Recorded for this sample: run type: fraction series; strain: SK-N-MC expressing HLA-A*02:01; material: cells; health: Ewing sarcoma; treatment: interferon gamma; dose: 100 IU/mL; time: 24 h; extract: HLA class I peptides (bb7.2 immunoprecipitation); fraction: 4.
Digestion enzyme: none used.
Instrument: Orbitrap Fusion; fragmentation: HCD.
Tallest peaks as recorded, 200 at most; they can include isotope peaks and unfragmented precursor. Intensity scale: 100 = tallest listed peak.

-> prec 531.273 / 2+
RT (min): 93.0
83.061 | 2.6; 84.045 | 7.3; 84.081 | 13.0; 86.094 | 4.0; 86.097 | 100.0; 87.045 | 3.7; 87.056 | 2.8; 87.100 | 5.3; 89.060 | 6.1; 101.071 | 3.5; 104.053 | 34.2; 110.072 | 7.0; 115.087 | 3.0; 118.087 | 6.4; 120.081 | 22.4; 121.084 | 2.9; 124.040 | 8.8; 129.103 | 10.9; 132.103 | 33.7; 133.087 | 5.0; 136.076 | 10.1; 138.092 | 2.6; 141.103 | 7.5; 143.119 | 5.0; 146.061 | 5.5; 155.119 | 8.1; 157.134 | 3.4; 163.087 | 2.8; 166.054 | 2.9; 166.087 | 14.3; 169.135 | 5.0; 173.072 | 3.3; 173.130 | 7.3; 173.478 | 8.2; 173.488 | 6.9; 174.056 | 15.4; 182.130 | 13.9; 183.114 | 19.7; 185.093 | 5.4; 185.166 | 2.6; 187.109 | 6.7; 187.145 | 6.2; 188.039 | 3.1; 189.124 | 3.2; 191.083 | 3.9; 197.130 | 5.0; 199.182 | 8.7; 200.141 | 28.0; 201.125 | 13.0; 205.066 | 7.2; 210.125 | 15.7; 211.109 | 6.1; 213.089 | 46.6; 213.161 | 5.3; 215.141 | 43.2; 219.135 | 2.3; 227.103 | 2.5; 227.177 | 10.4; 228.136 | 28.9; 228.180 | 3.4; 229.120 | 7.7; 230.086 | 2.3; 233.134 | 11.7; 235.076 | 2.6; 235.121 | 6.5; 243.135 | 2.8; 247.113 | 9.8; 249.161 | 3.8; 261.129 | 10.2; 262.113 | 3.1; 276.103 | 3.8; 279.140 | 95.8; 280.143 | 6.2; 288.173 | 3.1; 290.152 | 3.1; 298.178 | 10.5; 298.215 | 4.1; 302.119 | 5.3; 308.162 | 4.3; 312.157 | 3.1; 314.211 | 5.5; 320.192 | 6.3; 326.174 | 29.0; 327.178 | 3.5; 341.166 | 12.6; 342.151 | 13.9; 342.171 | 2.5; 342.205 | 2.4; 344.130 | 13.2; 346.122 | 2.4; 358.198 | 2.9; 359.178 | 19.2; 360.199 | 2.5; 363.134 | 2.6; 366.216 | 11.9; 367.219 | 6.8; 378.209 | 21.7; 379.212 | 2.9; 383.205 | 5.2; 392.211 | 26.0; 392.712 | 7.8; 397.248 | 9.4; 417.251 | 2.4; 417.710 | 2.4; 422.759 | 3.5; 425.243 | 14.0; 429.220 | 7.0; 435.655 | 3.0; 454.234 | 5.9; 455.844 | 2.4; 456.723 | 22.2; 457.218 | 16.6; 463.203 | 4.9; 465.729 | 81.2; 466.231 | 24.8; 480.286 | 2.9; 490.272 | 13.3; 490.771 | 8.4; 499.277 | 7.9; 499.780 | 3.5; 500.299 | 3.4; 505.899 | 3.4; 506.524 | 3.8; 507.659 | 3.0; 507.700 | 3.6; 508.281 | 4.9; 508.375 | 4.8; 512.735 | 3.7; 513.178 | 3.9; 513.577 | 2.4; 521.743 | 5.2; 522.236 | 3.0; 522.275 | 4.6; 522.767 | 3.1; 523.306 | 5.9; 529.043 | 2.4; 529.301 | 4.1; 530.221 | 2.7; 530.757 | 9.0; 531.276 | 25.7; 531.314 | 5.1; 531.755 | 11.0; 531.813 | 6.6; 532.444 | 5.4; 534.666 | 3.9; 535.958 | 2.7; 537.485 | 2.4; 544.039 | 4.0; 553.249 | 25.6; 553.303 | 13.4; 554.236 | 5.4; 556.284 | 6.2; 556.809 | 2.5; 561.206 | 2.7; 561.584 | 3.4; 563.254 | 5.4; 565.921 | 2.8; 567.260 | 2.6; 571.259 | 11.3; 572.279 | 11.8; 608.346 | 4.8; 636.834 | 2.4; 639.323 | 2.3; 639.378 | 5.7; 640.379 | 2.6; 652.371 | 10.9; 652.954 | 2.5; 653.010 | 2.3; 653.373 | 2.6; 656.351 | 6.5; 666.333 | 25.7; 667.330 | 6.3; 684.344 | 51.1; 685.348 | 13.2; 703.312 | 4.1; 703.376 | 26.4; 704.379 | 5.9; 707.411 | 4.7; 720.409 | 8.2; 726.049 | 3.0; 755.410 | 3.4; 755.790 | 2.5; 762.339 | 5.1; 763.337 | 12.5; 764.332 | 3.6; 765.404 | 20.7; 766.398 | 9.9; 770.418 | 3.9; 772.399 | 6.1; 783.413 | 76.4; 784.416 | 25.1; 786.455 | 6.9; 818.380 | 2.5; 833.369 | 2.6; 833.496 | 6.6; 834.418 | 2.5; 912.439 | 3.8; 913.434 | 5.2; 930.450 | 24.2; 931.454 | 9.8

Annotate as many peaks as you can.
y1 +L at 132.10, y2 +M[Oxidation] at 279.14, y3 +V at 378.21, y6 +PDI at 703.38, y7 +M at 834.42, b2 +QV at 228.14, b3 +M at 359.18, b5 +PD at 571.26, b6 +I at 684.34, b7 +V at 783.41, b8 +M[Oxidation] at 930.45, y2-CH4SO at 215.14, y2-H2O at 261.13, y3-CH4SO at 314.21, y3-H2O at 360.20, y6-CH4SO at 639.38, y7-CH4SO at 770.42, b2-H2O at 210.13, b2-NH3 at 211.11, b3-H2O at 341.17, b3-NH3 at 342.15, b5-H2O at 553.25, b5-NH3 at 554.24, b6-H2O at 666.33, b7-H2O at 765.40, b8-H2O at 912.44, a1 at 101.07, a2 at 200.14, a6 at 656.35, p-CH4SO++ at 499.28, p-H2O++ at 522.28, p-NH3++ at 522.77, p++ at 531.28, PD-CO internal at 185.09, IV-CO internal at 185.17, DI-CO internal at 201.13, PD internal at 213.09, IV internal at 213.16, DI internal at 229.12, VM[Oxidation] internal at 247.11, PDI internal at 326.17, MPD internal at 344.13, PDIV internal at 425.24, MPDI internal at 457.22, PDIVM[Oxidation] internal at 572.28, imm. Q-NH3 at 84.05, imm. L/I at 86.10, imm. M at 104.05, imm. L/I 13C at 87.10, y2 13C at 280.14, PDI internal 13C at 327.18, b3-H2O 13C at 342.17, y3 13C at 379.21, p-CH4SO++ 13C at 499.78, y6-CH4SO 13C at 640.38, b6 13C at 685.35, y6 13C at 704.38, b7 13C at 784.42, b8 13C at 931.45

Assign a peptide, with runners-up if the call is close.
QVMPDIVM[Oxidation]L
Confidence: 99%

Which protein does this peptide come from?
Dual specificity tyrosine-phosphorylation-regulated kinase 1A (DYRK1A, Q13627), residues 69 to 77.

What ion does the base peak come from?
That peak, m/z 86.097, is imm. L/I: the immonium ion of leucine or isoleucine.